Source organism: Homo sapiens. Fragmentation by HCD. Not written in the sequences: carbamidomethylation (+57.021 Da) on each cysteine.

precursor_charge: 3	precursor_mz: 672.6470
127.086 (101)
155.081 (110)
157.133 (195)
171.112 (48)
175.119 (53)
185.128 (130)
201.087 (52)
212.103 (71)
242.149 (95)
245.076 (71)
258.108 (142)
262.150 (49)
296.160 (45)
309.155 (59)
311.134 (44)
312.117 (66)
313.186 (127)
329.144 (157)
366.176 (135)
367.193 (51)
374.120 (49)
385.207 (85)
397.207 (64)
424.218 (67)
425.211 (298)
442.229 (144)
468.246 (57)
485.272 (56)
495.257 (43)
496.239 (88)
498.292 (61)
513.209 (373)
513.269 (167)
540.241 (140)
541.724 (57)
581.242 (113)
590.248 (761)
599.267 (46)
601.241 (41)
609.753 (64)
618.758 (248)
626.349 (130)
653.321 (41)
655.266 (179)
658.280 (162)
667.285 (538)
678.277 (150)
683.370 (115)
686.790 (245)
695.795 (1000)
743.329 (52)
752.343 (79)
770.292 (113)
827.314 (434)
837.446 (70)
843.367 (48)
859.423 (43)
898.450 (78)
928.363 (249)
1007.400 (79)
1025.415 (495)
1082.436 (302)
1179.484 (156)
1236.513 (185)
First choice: ALQEALGPGPGPTGDDDYSR
Confidence: 0.99
Modifications: none
Chemical formula: C85H130N24O33
Mass error: -2.0 ppm
Matched intensity: 89%
Bond coverage: 18 of 19
Source protein: Probable thioesterase PNKD (PNKD, Q8N490)
Protein positions: 349-368
Species: Homo sapiens
Identified fragments: y1 +R = 175.12; y2 +S = 262.15; y3 +Y = 425.21; y4 +D = 540.24; y5 +D = 655.27; y6 +D = 770.29; y7 +G = 827.31; y8 +T = 928.36; y9 +P = 1025.42; y9^2 = 513.21; y10 +G = 1082.44; y10^2 = 541.72; y11 +P = 1179.48; y11^2 = 590.25; y12 +G = 1236.51; y12^2 = 618.76; y13^2 +P = 667.29; y14^2 +G = 695.80; y15^2 +L = 752.34; b2 +AL = 185.13; b3 +Q = 313.19; b4 +E = 442.23; b5 +A = 513.27; b6 +L = 626.35; b7 +G = 683.37; b9 +PG = 837.45; y9-18 = 1007.40; y11-18^2 = 581.24; y12-18^2 = 609.75; y13-18^2 = 658.28; y14-18^2 = 686.79; y15-18^2 = 743.33; y17-18^2 = 843.37; b3-17 = 296.16; b4-18 = 424.22; b5-18 = 495.26; b5-17 = 496.24; a2 = 157.13; a5 = 485.27; internal GP-28 = 127.09; internal GP = 155.08; internal LG = 171.11; internal EA = 201.09; internal GPG = 212.10; internal LQ = 242.15; internal QE = 258.11; internal GPGP = 309.16; internal QEA-18 = 311.13; internal QEA = 329.14